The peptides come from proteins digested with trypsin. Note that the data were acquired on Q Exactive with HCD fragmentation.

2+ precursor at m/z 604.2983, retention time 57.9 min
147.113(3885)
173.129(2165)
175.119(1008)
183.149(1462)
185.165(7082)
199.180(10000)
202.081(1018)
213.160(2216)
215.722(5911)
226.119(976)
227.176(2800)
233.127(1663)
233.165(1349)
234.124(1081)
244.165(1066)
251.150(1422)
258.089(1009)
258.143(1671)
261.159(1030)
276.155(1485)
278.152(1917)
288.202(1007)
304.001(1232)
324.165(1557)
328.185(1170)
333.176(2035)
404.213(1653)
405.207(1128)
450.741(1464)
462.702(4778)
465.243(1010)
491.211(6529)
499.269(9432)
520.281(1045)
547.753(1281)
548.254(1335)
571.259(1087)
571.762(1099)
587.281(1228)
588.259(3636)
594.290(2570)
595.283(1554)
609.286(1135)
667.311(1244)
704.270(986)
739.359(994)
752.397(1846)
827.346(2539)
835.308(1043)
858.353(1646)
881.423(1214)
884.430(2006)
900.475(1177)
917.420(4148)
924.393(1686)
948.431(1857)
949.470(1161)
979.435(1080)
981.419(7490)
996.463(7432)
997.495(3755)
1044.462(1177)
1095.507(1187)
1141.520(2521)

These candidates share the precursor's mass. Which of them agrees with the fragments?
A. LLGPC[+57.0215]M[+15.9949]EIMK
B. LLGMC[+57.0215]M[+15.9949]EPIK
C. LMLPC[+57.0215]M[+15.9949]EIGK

Option A.

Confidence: 0.98
Peak labels: y1 147.113, a2 199.180, b2 227.176, y2 278.152, y7 2+ 462.702, y8 2+ 491.211, y4 520.281, y9 2+ 547.753, y9 2+ 13C 548.254, parent-H2O 2+ 595.283, y5 667.311, y6 827.346, y8-CH4SO 917.420, y7 924.393, y8 981.419
Probably mixed in: LVDEFSLNSGK (2+), giving b2 213.160, b3 328.185, y4 405.207, y7 752.397, y9 996.463